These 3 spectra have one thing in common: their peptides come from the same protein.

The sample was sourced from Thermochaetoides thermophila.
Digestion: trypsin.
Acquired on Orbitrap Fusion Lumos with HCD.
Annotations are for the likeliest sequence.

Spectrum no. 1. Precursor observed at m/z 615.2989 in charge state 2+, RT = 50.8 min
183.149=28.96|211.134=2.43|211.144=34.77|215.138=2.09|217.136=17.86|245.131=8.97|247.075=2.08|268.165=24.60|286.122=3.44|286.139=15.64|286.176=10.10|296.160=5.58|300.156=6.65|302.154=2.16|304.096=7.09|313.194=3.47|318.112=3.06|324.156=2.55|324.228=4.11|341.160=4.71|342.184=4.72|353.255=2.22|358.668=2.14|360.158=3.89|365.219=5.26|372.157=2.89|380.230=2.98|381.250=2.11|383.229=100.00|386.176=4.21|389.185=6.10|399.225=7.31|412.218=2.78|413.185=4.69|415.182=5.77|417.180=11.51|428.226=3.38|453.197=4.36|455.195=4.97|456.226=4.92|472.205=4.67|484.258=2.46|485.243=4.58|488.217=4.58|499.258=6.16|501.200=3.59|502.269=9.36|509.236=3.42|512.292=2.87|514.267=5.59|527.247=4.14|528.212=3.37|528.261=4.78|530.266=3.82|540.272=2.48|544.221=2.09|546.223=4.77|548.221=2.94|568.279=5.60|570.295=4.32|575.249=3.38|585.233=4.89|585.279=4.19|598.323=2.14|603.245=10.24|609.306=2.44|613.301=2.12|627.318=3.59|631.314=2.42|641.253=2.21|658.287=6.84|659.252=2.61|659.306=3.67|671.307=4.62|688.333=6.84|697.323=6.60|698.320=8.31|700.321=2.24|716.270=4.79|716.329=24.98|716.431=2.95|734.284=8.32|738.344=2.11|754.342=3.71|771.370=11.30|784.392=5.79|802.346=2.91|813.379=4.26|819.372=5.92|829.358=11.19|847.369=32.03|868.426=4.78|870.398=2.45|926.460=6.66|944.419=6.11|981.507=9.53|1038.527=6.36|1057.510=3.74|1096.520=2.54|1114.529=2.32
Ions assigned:
y3 +LGP	286.176
y4 +P	383.229
y5 +M	514.267
b2 +LM	245.131
b3 +D	360.158
b4 +G	417.180
b5 +L	530.266
b6 +E	659.306
b7 +G	716.329
b8 +M	847.369
b9 +P	944.419
b10 +L	1057.510
b11 +G	1114.529
y3-H2O	268.165
y4-H2O	365.219
b7-H2O	698.320
b8-H2O	829.358
b11-H2O	1096.520
a2	217.136
a4	389.185
a5	502.269
a6	631.314
a7	688.333
a8	819.372
internal GMP	286.122
internal DGL	286.139
internal GLE	300.156
internal MDG	304.096
internal EGM	318.112
internal MPL	342.184
internal DGLE	415.182
Peptide: LMDGLEGMPLGP
Match probability: 99%

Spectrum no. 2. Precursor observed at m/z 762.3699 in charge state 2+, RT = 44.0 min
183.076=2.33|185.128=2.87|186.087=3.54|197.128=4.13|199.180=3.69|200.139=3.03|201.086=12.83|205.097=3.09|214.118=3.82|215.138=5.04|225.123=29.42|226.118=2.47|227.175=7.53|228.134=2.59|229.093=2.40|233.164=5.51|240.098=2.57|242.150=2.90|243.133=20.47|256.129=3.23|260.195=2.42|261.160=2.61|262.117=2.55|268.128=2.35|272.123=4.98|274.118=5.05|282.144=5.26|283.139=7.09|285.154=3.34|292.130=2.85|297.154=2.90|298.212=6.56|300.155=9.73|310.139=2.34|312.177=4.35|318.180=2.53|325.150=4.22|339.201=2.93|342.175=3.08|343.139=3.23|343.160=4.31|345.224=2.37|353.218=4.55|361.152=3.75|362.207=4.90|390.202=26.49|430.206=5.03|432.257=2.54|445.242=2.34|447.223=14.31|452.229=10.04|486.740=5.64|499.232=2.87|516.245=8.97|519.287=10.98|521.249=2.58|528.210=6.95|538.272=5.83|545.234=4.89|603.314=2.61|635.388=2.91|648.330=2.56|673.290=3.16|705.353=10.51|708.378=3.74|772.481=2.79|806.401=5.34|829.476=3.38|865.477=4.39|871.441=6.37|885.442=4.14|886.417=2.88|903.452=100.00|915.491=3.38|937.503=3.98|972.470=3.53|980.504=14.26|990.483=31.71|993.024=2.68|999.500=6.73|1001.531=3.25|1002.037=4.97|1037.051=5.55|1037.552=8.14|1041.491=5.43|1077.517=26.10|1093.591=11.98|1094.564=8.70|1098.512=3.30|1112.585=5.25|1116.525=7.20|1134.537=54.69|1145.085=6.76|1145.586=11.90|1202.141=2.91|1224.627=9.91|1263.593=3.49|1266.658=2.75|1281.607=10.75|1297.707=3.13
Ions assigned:
y3 +GLR	345.224
y4 +S	432.257
y5 +S	519.287
y6 +E	648.330
y7 +G	705.353
y8 +T	806.401
y9 +P	903.452
y9++	452.229
y10 +S	990.483
y11 +S	1077.517
y12 +G	1134.537
y13 +F	1281.607
b2 +[Acetyl]-SL	243.133
b3 +F	390.202
b4 +G	447.223
y9-H2O	885.442
y9-NH3	886.417
y10-H2O	972.470
y10-H2O++	486.740
y12-H2O	1116.525
y13-H2O	1263.593
b2-H2O	225.123
b5-H2O	516.245
a2	215.138
a3	362.207
internal FG	205.097
internal LF-CO	233.164
internal PTG	256.129
internal LF	261.160
internal SSP	272.123
internal FGS-H2O	274.118
internal FGS	292.130
internal LFG	318.180
internal SPTG	343.160
Peptide: [Acetyl]-SLFGSSPTGESSGLR
Match probability: 99%

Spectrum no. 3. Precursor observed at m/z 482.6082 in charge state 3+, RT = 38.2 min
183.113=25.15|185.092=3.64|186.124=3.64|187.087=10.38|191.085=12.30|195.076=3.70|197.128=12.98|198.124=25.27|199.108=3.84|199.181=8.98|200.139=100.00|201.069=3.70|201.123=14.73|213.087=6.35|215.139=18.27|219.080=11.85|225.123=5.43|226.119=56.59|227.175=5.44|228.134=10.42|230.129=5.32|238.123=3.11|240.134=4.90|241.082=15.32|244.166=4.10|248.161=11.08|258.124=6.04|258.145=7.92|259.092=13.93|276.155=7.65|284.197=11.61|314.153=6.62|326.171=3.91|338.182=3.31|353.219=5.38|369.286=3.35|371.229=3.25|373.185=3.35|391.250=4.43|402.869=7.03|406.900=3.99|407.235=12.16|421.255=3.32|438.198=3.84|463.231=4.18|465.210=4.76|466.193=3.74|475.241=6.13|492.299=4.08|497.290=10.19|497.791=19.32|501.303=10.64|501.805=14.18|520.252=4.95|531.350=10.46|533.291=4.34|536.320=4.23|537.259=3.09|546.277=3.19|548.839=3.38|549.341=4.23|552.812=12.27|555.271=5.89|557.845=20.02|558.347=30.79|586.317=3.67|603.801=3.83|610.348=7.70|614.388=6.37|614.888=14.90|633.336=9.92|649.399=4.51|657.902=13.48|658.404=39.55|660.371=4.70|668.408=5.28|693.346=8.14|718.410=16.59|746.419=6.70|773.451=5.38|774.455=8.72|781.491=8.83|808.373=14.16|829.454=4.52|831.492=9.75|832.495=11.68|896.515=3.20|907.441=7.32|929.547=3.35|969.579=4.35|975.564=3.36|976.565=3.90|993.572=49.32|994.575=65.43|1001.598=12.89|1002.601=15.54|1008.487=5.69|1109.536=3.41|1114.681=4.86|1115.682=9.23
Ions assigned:
y2 +TK	248.161
y5 +GLI	531.350
y6 +H	668.408
y7 +L	781.491
y7++	391.250
y8 +D	896.515
y9 +P	993.572
y9++	497.290
y11+++ +PQ	406.900
b2 +NL	228.134
y9-H2O	975.564
a2	200.139
internal GLI	284.197
internal PDL	326.171
internal LHGL	421.255
internal PQPD	438.198
internal PDLH	463.231
internal PDLHG	520.252
internal PDLHGL	633.336
y9-H2O iso1	976.565
Peptide: NLPQPDLHGLITK
Match probability: 99%
Another precursor seems to contribute: MSILGLLGKKEEK (3+, m/z 482.62): b2 219.080, y2 276.155, y4 533.291, y6 718.410, y7 831.492, y9 1001.598, y10 1114.681

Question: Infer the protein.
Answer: Sorting nexin MVP1 (CTHT_0072190, G0SFU7, Chaetomium thermophilum).

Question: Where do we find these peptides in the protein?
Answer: SLFGSSPTGESSGLR (2-16), NLPQPDLHGLITK (165-177), LMDGLEGMPLGP (712-723).

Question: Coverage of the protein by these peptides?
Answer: 40 of 723 residues covered (6%).